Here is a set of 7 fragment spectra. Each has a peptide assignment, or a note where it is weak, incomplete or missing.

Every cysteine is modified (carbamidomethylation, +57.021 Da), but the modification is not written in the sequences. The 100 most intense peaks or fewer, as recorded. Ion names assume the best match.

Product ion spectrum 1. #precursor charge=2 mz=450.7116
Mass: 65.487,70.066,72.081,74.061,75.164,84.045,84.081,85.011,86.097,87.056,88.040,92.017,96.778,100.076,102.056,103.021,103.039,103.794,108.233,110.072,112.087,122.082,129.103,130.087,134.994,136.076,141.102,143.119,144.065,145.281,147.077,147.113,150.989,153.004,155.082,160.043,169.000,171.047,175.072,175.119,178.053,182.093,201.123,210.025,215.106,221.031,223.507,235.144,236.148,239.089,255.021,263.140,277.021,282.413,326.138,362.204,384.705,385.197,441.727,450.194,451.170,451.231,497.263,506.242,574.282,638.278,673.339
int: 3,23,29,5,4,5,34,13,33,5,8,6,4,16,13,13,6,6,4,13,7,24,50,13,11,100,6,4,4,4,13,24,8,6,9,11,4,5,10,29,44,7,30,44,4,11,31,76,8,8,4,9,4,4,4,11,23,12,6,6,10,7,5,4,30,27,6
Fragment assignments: no ion series assigned
Proposed peptide: unknown

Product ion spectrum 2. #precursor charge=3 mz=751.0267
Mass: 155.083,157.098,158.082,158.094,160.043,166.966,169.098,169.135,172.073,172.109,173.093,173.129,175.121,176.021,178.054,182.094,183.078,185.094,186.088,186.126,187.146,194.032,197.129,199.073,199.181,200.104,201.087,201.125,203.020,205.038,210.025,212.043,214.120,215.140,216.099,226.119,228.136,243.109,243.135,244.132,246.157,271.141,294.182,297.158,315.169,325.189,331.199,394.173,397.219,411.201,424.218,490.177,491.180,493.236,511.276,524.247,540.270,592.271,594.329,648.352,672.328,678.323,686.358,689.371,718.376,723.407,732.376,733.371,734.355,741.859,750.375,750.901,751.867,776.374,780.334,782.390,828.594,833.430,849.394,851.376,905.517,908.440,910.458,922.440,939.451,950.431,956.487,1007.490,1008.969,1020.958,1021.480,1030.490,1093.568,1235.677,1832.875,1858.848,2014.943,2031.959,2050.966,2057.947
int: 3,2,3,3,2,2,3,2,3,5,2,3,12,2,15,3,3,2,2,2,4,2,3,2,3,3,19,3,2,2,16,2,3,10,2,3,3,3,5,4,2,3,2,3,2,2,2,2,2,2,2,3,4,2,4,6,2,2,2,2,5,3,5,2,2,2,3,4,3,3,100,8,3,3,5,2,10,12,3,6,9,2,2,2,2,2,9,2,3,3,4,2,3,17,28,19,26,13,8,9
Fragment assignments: no ion series assigned
Proposed peptide: no reliable match

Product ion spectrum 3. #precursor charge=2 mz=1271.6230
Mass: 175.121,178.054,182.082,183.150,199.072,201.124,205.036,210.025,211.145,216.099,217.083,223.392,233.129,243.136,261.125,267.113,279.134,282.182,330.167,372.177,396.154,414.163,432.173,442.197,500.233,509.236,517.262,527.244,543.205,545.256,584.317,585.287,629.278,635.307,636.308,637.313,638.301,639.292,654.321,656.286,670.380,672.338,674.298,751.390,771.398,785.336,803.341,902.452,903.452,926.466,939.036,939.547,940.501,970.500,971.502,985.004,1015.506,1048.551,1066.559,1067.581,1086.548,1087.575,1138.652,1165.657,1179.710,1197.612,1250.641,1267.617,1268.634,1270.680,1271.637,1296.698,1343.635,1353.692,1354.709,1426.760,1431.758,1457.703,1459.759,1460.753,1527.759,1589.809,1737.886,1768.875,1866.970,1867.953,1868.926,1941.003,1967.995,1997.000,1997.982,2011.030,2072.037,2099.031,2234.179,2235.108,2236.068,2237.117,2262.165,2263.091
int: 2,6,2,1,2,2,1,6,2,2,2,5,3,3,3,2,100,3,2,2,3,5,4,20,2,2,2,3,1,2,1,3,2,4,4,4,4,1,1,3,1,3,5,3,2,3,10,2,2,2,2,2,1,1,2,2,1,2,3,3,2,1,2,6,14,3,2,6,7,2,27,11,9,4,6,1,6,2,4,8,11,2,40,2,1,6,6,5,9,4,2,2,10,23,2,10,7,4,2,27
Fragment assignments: no ion series assigned
Proposed peptide: none found

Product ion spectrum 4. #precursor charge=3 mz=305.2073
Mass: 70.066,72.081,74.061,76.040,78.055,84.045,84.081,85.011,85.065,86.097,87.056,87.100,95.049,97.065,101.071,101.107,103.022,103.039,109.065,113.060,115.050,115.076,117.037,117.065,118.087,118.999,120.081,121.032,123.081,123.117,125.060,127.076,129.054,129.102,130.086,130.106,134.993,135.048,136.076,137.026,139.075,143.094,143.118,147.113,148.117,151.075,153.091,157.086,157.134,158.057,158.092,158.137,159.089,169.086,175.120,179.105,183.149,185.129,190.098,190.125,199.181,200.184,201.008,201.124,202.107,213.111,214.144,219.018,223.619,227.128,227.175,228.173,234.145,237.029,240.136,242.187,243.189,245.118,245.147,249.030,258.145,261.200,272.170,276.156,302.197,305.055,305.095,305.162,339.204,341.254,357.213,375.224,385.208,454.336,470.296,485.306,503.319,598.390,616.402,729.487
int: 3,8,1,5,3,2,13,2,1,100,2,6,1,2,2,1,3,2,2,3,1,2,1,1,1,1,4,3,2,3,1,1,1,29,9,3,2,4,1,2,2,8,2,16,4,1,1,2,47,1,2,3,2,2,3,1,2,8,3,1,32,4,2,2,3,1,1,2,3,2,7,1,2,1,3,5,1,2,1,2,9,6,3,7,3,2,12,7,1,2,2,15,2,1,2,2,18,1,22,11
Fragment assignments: immonium V 72.081, y1^2 74.061, immonium E-H2O 84.045, immonium K-NH3 84.081, immonium L/I 86.097, immonium L/I M+1 87.100, immonium K 101.107, y1-H2O 129.102, y1-NH3 130.086, y1-H2O M+1 130.106, y1 147.113, y1 M+1 148.117, a2 157.134, a2 M+1 158.137, b2 185.129, int. LL-CO 199.181, int. LL-CO M+1 200.184, int. LL 227.175, int. LK 242.187, int. LK M+1 243.189, y2-H2O 258.145, y2 276.156, int. LKV 341.254, y3-H2O 357.213, y3 375.224, int. LLKV 454.336, int. LKVE 470.296, y4-H2O 485.306, y4 503.319, y5-H2O 598.390, y5 616.402, y6 729.487
Proposed peptide: ALLLKVEK
Chance of being right: 95%
Monoisotopic mass: 912.6008 Da

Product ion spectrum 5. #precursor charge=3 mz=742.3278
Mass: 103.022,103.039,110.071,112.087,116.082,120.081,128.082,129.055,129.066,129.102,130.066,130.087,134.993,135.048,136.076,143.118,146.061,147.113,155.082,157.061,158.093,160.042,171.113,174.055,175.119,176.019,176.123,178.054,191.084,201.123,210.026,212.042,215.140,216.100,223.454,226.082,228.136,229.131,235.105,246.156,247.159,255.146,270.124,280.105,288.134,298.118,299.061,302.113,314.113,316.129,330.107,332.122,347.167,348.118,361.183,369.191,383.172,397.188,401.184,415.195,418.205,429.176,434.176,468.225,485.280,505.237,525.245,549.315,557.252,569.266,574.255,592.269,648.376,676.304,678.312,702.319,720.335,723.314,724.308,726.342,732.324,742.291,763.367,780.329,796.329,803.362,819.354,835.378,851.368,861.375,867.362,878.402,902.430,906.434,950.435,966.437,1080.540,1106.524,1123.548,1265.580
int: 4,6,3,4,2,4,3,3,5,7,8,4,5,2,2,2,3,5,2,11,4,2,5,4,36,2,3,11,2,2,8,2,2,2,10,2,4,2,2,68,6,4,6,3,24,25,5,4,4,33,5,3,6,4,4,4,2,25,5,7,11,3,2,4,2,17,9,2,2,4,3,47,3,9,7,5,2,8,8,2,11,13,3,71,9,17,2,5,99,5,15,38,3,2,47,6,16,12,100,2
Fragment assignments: no ion series assigned
Proposed peptide: no confident match

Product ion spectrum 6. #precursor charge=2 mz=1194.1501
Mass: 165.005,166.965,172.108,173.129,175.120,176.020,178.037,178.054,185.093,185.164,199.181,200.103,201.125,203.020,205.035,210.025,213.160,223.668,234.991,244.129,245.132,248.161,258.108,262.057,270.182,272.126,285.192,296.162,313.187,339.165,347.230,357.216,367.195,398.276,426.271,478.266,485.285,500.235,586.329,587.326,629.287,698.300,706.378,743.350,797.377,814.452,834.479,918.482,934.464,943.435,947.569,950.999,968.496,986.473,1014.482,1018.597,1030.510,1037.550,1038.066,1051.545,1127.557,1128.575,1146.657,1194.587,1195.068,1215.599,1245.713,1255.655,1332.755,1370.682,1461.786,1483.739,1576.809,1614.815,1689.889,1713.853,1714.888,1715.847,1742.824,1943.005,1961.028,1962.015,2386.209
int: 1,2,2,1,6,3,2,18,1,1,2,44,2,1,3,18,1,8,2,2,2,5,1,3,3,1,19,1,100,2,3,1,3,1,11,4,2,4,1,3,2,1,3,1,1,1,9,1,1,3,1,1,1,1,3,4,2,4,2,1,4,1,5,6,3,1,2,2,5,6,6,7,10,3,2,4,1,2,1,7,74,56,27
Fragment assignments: no ion series assigned
Proposed peptide: unknown

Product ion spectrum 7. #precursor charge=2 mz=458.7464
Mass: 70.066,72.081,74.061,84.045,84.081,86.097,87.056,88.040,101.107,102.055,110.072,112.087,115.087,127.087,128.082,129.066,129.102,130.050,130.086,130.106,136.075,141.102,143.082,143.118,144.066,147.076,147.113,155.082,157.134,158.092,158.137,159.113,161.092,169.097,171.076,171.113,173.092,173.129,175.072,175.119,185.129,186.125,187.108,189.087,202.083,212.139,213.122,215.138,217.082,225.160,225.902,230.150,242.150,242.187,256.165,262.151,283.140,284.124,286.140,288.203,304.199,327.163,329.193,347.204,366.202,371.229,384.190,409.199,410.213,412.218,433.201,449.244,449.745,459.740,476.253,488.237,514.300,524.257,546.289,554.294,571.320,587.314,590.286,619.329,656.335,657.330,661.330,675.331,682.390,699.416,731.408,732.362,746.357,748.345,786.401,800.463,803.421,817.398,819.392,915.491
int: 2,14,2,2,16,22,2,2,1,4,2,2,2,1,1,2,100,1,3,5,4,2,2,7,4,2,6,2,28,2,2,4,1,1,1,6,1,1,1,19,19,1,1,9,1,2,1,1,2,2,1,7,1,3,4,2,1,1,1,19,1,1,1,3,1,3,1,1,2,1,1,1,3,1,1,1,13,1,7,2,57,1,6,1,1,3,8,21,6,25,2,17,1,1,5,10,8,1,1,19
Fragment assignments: immonium T 74.061, immonium E-H2O 84.045, immonium L/I 86.097, immonium N 87.056, immonium E 102.055, immonium R-NH3 112.087, a2 157.134, y1-NH3 158.092, a2 M+1 158.137, y1 175.119, b2 185.129, b3 256.165, y3-H2O 329.193, y3 347.204, prec-H2O^2 449.745, y4 476.253, y5 590.286, y6 661.330, y7 732.362
Proposed peptide: ALAANETAR
Chance of being right: 85%
Monoisotopic mass: 915.4774 Da

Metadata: The study's record names Chlamydomonas reinhardtii and Saccharomyces cerevisiae. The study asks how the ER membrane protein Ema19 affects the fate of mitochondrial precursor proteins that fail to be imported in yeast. Cleavage enzyme: trypsin. Acquired on Q Exactive HF. Fragments with a clear isotope pattern were recalculated as singly charged ions.